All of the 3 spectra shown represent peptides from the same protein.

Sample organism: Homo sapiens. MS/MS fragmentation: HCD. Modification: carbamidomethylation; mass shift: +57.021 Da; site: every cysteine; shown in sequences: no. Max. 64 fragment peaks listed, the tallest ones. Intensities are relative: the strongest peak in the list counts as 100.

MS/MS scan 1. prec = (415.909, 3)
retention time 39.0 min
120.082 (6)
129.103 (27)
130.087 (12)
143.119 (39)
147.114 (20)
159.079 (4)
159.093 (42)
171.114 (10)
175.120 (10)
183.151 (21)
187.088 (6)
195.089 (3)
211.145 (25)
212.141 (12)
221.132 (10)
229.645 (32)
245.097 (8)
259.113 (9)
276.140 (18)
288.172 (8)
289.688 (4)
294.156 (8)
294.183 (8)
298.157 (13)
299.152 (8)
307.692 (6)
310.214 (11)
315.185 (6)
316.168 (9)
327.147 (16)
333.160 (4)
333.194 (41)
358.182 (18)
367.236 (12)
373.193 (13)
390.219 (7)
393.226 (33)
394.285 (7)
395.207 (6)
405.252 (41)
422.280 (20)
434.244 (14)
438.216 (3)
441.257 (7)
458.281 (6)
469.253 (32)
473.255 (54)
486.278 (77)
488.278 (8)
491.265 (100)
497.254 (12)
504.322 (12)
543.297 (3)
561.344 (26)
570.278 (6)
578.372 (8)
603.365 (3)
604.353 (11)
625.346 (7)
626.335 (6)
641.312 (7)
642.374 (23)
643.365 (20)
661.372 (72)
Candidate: KM(ox)PIVGLGTWK
Assignment confidence: 99%
Fragment assignments:
120.082 (6) unassigned
129.103 (27) y1-H2O
130.087 (12) y1-NH3
143.119 (39) int(GL-CO)
147.114 (20) y1
159.079 (4) int(GT)
159.093 (42) imm W
171.114 (10) int(GL)
175.120 (10) unassigned
183.151 (21) int(PI-CO)
187.088 (6) unassigned
195.089 (3) unassigned
211.145 (25) int(PI)
212.141 (12) b2-CH4SO
221.132 (10) unassigned
229.645 (32) unassigned
245.097 (8) int(M(ox)P)
259.113 (9) b2-NH3
276.140 (18) b2
288.172 (8) unassigned
289.688 (4) unassigned
294.156 (8) unassigned
294.183 (8) unassigned
298.157 (13) unassigned
299.152 (8) unassigned
307.692 (6) unassigned
310.214 (11) int(PIV)
315.185 (6) y2-H2O
316.168 (9) y2-NH3
327.147 (16) unassigned
333.160 (4) unassigned
333.194 (41) y2
358.182 (18) int(M(ox)PI)
367.236 (12) int(PIVG)
373.193 (13) b3
390.219 (7) unassigned
393.226 (33) unassigned
394.285 (7) unassigned
395.207 (6) unassigned
405.252 (41) unassigned
422.280 (20) b4-CH4SO
434.244 (14) y3
438.216 (3) unassigned
441.257 (7) unassigned
458.281 (6) a4
469.253 (32) b4-NH3
473.255 (54) y4-H2O
486.278 (77) b4
488.278 (8) unassigned
491.265 (100) y4
497.254 (12) unassigned
504.322 (12) unassigned
543.297 (3) unassigned
561.344 (26) unassigned
570.278 (6) unassigned
578.372 (8) b6-CH4SO
603.365 (3) unassigned
604.353 (11) y5
625.346 (7) b6-NH3
626.335 (6) unassigned
641.312 (7) unassigned
642.374 (23) b6
643.365 (20) y6-H2O
661.372 (72) y6

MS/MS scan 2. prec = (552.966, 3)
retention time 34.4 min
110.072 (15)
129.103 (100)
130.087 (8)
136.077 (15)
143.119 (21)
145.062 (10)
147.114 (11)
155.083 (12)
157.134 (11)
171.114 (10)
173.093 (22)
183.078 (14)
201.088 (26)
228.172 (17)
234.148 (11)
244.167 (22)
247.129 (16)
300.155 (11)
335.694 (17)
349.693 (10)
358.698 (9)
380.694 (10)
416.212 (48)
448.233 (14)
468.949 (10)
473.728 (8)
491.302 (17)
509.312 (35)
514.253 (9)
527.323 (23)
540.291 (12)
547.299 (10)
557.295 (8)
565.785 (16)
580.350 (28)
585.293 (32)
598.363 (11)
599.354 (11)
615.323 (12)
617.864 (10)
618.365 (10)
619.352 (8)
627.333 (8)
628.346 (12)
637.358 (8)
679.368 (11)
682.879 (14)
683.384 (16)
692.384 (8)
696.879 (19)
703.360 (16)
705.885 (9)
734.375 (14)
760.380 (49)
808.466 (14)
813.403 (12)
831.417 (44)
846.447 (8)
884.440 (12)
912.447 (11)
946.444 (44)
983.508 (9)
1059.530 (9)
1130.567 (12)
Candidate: EAVKVAIDAGYRHID
Assignment confidence: 99%
Fragment assignments:
110.072 (15) imm H
129.103 (100) unassigned
130.087 (8) unassigned
136.077 (15) imm Y
143.119 (21) int(AV-CO)
145.062 (10) unassigned
147.114 (11) unassigned
155.083 (12) unassigned
157.134 (11) unassigned
171.114 (10) int(AV)
173.093 (22) a2
183.078 (14) b2-H2O
201.088 (26) b2
228.172 (17) int(VK)
234.148 (11) unassigned
244.167 (22) unassigned
247.129 (16) y2
300.155 (11) b3
335.694 (17) unassigned
349.693 (10) unassigned
358.698 (9) unassigned
380.694 (10) y6++
416.212 (48) y7++
448.233 (14) int(AGYR)
468.949 (10) unassigned
473.728 (8) y8++
491.302 (17) unassigned
509.312 (35) b5-H2O
514.253 (9) int(GYRH)
527.323 (23) b5
540.291 (12) y4
547.299 (10) unassigned
557.295 (8) unassigned
565.785 (16) y10++
580.350 (28) b6-H2O
585.293 (32) unassigned
598.363 (11) b6
599.354 (11) unassigned
615.323 (12) y11++
617.864 (10) unassigned
618.365 (10) unassigned
619.352 (8) unassigned
627.333 (8) unassigned
628.346 (12) b12-H2O++
637.358 (8) b12++
679.368 (11) y12++
682.879 (14) unassigned
683.384 (16) unassigned
692.384 (8) unassigned
696.879 (19) b13-H2O++
703.360 (16) y5
705.885 (9) b13++
734.375 (14) unassigned
760.380 (49) y6
808.466 (14) b8-H2O
813.403 (12) y7-H2O
831.417 (44) y7
846.447 (8) unassigned
884.440 (12) unassigned
912.447 (11) unassigned
946.444 (44) y8
983.508 (9) unassigned
1059.530 (9) y9
1130.567 (12) y10

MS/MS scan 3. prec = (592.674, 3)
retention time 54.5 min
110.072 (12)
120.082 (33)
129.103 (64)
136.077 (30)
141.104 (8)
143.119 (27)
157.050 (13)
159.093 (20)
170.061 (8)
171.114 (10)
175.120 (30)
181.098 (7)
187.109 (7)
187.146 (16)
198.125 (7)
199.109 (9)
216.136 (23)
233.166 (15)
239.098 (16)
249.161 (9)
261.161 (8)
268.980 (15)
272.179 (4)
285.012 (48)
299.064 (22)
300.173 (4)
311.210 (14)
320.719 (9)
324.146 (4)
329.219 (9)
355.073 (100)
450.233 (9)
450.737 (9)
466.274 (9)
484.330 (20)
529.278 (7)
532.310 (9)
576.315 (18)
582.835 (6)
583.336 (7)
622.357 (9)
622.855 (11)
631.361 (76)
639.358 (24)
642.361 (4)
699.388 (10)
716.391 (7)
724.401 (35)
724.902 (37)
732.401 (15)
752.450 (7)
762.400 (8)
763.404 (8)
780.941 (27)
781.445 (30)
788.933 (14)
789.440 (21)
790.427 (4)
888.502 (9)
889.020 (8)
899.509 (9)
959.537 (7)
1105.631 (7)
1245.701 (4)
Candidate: SKLWPTFFERPLVR
Assignment confidence: 99%
Fragment assignments:
110.072 (12) unassigned
120.082 (33) imm F
129.103 (64) unassigned
136.077 (30) unassigned
141.104 (8) unassigned
143.119 (27) unassigned
157.050 (13) unassigned
159.093 (20) imm W
170.061 (8) unassigned
171.114 (10) unassigned
175.120 (30) y1
181.098 (7) unassigned
187.109 (7) unassigned
187.146 (16) unassigned
198.125 (7) b2-H2O
199.109 (9) b2-NH3
216.136 (23) b2
233.166 (15) unassigned
239.098 (16) unassigned
249.161 (9) unassigned
261.161 (8) unassigned
268.980 (15) unassigned
272.179 (4) unassigned
285.012 (48) unassigned
299.064 (22) unassigned
300.173 (4) unassigned
311.210 (14) b3-H2O
320.719 (9) y5++
324.146 (4) unassigned
329.219 (9) b3
355.073 (100) unassigned
450.233 (9) unassigned
450.737 (9) unassigned
466.274 (9) unassigned
484.330 (20) y4
529.278 (7) unassigned
532.310 (9) y8++
576.315 (18) unassigned
582.835 (6) y9++
583.336 (7) y9++ isotope
622.357 (9) y10-H2O++
622.855 (11) y10-H2O++ isotope
631.361 (76) y10++
639.358 (24) unassigned
642.361 (4) unassigned
699.388 (10) unassigned
716.391 (7) unassigned
724.401 (35) y11++
724.902 (37) y11++ isotope
732.401 (15) unassigned
752.450 (7) y6-NH3
762.400 (8) unassigned
763.404 (8) unassigned
780.941 (27) y12++
781.445 (30) y12++ isotope
788.933 (14) unassigned
789.440 (21) unassigned
790.427 (4) unassigned
888.502 (9) precursor++
889.020 (8) unassigned
899.509 (9) y7-NH3
959.537 (7) unassigned
1105.631 (7) unassigned
1245.701 (4) unassigned

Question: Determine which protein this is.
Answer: Aldo-keto reductase family 1 member B10 (AKR1B10, O60218).

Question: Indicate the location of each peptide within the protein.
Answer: KMPIVGLGTWK (12-22), EAVKVAIDAGYRHID (30-44), SKLWPTFFERPLVR (77-90).

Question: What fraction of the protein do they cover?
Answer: They account for 40 of the protein's 316 residues (13%).